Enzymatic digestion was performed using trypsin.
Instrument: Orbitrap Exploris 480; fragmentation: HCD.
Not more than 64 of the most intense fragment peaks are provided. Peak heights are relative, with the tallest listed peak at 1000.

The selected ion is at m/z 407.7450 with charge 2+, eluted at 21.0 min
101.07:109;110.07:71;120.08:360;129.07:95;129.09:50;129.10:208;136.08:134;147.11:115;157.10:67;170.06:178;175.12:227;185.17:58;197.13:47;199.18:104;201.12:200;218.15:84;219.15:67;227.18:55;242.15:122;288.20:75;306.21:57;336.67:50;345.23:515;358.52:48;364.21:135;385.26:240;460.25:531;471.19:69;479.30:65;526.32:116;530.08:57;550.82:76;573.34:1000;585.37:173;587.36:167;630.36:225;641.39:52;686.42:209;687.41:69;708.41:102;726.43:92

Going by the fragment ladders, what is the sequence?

Taking the precursor at m/z 407.7450 with its charge of 2+, we get a neutral mass of 813.475 Da.

The y series goes from the C-terminus, and its starting value is water plus a proton (19.018):
y1 175.12: +156.10 = R
y2 288.20: +113.08 = L/I
y3 345.23: +57.03 = G
y4 460.25: +115.02 = D
y5 573.34: +113.09 = L/I
y6 686.42: +113.08 = L/I
Gap between the last y ion and the whole peptide (MH+): 128.06 = possibly Q, or A + G (order not shown)

b ions read from the N-terminal end; the starting point is a proton (1.007):
b ion 129.07: +128.06 = possibly Q, or A + G (order not shown)
b ion 242.15: +113.08 = L/I

Sequence with mass gaps: [gap 128.06]LLDGLR. L is written for L/I.

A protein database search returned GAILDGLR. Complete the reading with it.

- GA: calculated 128.059, observed 128.06
Calculated mass 813.471 Da; observed 813.475 Da.

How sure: confident, 99%
Marked peaks: y1 175.12 | y2 288.20 | y3 345.23 | y4 460.25 | y5 573.34 | y6 686.42 | b2 129.07 | b3 242.15 | a2 101.07 | int IL-CO 199.18 | int IL 227.18